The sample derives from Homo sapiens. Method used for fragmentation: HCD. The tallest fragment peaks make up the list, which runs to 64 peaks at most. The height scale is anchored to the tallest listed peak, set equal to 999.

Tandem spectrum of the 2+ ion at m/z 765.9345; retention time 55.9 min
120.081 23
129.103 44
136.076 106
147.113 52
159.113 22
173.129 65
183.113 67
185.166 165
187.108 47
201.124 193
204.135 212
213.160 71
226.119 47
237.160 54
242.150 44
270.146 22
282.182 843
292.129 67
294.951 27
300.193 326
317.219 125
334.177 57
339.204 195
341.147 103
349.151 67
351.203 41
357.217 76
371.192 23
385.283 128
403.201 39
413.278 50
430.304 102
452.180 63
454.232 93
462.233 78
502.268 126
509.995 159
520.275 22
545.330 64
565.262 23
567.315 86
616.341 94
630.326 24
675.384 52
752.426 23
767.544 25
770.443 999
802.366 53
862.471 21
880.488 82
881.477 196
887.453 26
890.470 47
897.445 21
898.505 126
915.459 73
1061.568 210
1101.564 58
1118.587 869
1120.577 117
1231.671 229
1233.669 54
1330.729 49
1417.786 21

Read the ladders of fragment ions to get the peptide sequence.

The precursor's neutral mass is 1529.854 Da, given m/z 765.9345 and charge 2+.

y series, C-terminal residue first, counted from water plus a proton (19.018):
y1 147.113: +128.095 = K
y2 204.135: +57.022 = G
y3 317.219: +113.084 = L/I
y4 430.304: +113.085 = L/I
y5 545.330: +115.026 = D
y7 770.443: +225.113 = possibly P + Q (order not shown)
y8 898.505: +128.062 = Q
y9 1061.568: +163.063 = Y
y10 1118.587: +57.019 = G
y11 1231.671: +113.084 = L/I
y12 1330.729: +99.058 = V
Last y ion to MH+: 200.13 = possibly L/I + S, or T + V (order not shown)

b-ion series, N-terminus onward, starting at 1.007 (a proton):
b2 201.124: +200.117 = possibly L/I + S, or T + V (order not shown)
b3 300.193: +99.069 = V
b4 413.278: +113.085 = L/I
b ion 1101.564: +688.286 = residues left unassigned

What the steps support is <200.117>VLGYQ<225.113>DLLGK; they leave the rest open. I and L are not distinguished.

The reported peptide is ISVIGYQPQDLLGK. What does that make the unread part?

200.117 Da is IS, whose residues add up to 200.116.
225.113 Da is PQ, whose residues add up to 225.111.
Its calculated mass is 1529.845 Da, and the precursor gives 1529.854.

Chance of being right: 99%
Fragment matches: 770.443 [y(7)] | 1118.587 [y(10)] | 282.182 [b(3)-H2O] | 300.193 [b(3)] | 1231.671 [y(11)] | 204.135 [y(2)] | 1061.568 [y(9)] | 881.477 [y(8)-NH3] | 201.124 [b(2)] | 185.166 [int. VI-CO] | 385.283 [a(4)] | 898.505 [y(8)] | 317.219 [y(3)] | 136.076 [immonium Y] | 341.147 [int. PQD] | 430.304 [y(4)] | 616.341 [y(11)(2+)] | 454.232 [int. PQDL] | 567.315 [int. PQDLL] | 880.488 [y(8)-H2O] | 462.233 [int. IGYQ] | 357.217 [int. SVIG] | 213.160 [int. VI] | 292.129 [int. YQ] | 349.151 [int. GYQ] | 183.113 [b(2)-H2O] | 173.129 [a(2)] | 545.330 [y(5)] | 1101.564 [b(10)] | 334.177 [int. IGY] | 147.113 [y(1)] | 413.278 [b(4)] | 1330.729 [y(12)] | 187.108 [y(2)-NH3] | 226.119 [int. QP] | 129.103 [y(1)-H2O] | 752.426 [y(7)-H2O] | 1417.786 [y(13)]